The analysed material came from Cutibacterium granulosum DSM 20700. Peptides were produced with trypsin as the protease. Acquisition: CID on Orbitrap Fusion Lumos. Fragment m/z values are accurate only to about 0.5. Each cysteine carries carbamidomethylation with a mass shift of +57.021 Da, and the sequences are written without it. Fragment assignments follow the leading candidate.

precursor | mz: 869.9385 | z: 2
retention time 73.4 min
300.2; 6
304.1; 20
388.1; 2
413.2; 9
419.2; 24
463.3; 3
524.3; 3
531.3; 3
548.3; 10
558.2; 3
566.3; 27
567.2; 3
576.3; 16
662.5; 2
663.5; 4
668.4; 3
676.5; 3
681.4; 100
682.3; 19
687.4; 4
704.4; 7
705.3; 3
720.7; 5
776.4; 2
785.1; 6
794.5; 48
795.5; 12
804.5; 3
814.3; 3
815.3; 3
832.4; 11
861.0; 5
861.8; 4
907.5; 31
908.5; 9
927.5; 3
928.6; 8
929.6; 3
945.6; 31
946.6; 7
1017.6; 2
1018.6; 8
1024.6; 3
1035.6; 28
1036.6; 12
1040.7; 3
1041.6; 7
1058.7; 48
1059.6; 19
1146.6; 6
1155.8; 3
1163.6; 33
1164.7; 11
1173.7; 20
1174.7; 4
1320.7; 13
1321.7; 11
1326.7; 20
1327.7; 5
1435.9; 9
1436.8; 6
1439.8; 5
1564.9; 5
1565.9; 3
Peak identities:
- 681.4: y5
- 794.5: y6
- 1058.7: b9
- 1163.6: y9
- 945.6: b8
- 907.5: y7
- 1035.6: y8
- 566.3: y4
- 419.2: y3
- 1326.7: y10
- 1173.7: b10
- 304.1: y2
- 1059.6: b9 iso1
- 682.3: y5 iso1
- 576.3: b5
- 1320.7: b11
- 795.5: y6 iso1
- 1036.6: y8 iso1
- 1321.7: b11 iso1
- 832.4: b7
- 1164.7: y9 iso1
- 548.3: y4-H2O or a5
- 413.2: b4
- 1435.9: b12
- 908.5: y7 iso1
- 928.6: b8-NH3
- 1018.6: y8-NH3
- 704.4: b6
- 1041.6: b9-NH3
- 946.6: b8 iso1
- 785.1: y12^2+
- 300.2: b3
- 1146.6: y9-NH3
- 1436.8: b12 iso1
- 1327.7: y10 iso1
- 1564.9: b13
- 861.0: p-H2O^2+
- 1439.8: y11
- 687.4: b6-NH3
- 1174.7: b10 iso1
- 929.6: b8-NH3 iso1
- 567.2: y4 iso1
- 676.5: a6
- 1155.8: b10-H2O
- 1040.7: b9-H2O
- 1565.9: b13 iso1
- 705.3: b6 iso1
- 804.5: a7
- 776.4: y6-H2O
- 1017.6: y8-H2O
Top hit: GIELYQQLLDFDER
Estimated confidence: near certain, 99%
Lower-ranked matches: n/a
Modified residues: none
Elemental formula: C78H119N19O26
Calculated mass: 1737.8574 Da
Explained intensity: 94%
Protein match: Nucleotide sugar dehydrogenase (H641_03702, U1GK67)
Position in protein: 185-198
Order not shown by the fragments: G1-I2